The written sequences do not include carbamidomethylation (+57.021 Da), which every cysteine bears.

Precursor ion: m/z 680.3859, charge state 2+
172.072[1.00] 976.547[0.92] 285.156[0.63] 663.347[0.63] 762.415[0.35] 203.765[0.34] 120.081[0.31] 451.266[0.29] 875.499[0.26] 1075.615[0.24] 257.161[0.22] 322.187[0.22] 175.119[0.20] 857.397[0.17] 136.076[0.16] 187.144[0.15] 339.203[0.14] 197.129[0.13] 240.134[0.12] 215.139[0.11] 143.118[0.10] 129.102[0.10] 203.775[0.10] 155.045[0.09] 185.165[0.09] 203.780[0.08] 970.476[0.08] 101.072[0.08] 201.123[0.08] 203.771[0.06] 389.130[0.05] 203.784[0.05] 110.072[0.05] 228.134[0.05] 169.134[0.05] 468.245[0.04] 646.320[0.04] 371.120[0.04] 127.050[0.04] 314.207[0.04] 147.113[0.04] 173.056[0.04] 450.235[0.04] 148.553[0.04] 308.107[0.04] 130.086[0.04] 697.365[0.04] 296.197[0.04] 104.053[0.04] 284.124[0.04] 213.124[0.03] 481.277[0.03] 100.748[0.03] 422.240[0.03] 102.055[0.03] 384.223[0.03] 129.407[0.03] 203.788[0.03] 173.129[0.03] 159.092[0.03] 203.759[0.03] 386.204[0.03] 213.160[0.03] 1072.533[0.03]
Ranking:
1) GNLVTLVPDLYR, 0.99
PTMs: none
Formula: C62H102N16O18
Error: +1.1 ppm
Explained intensity: 68%
Marked peaks:
ion	m/z
immonium Y	136.076
b2-NH3	155.045
internal VP-CO	169.134
b2	172.072
internal VT-CO	173.129
y1	175.119
internal LV-CO	185.165
internal TL-CO	187.144
internal VP	197.129
internal VT	201.123
internal LV	213.160
internal TL	215.139
internal NL	228.134
a3	257.161
b3	285.156
internal LVT-H2O	296.197
internal LVT	314.207
b4	384.223
y3	451.266
b5-NH3	468.245
y5-NH3	646.320
y5	663.347
y6	762.415
y7	875.499
y8	976.547
y9	1075.615

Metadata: Digestion was done with trypsin. The experiment used Q Exactive as its mass spectrometer.